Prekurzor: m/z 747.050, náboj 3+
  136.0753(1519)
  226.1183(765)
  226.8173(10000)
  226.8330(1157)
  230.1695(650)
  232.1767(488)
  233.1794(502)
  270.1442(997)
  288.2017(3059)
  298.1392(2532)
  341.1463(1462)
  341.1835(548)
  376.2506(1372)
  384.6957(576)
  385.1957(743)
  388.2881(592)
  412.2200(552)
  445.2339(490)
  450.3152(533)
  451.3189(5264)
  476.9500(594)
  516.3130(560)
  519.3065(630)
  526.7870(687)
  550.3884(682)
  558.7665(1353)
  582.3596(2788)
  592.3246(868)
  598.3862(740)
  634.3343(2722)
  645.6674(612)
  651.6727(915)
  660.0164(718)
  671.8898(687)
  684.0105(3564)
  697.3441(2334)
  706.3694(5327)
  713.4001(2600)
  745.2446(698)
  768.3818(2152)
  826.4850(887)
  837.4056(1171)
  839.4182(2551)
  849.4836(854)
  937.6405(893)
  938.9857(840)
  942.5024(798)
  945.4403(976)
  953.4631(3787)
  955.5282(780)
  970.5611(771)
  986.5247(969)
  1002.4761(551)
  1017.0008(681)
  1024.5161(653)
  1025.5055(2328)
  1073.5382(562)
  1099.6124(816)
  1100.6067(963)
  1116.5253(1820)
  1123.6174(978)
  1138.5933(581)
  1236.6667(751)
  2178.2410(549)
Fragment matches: 451.3189 is y1 +K(+304.21), 582.3596 is y2 +M, 713.4001 is y3 +M, 826.4850 is y4 +I, 955.5282 is y5 +E, 1123.6174 is y7 +PA, 697.3441 is b3 +(+304.21)-YND, 768.3818 is b4 +A, 839.4182 is b5 +A, 953.4631 is b6 +N, 1116.5253 is b7 +Y, 298.1392 is int(PAE), 136.0753 is Y immonium
Shortlist:
* (+304.21)-YNDAANYPAEIMMK(+304.21) (confidence 99%)
Molecular formula: C87[13C]14H157N19[15N]4O29S2
Matched intensity: 33%
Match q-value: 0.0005
Species: Bdellovibrio bacteriovorus
Measured neutral mass: 2238.128 Da
Residues whose order the peaks leave open: Y1-D3, P8-A9

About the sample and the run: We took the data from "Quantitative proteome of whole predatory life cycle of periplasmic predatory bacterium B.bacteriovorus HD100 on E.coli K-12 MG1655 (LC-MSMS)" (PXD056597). Taxonomy: Bdellovibrio bacteriovorus HD100. Sample details: strain: HD100 and K-12 MG1655; material: cell pellet; genotype: wild type; medium: Ca/HEPES buffer. The proteins had been digested by trypsin. MS instrument: Orbitrap Fusion Lumos.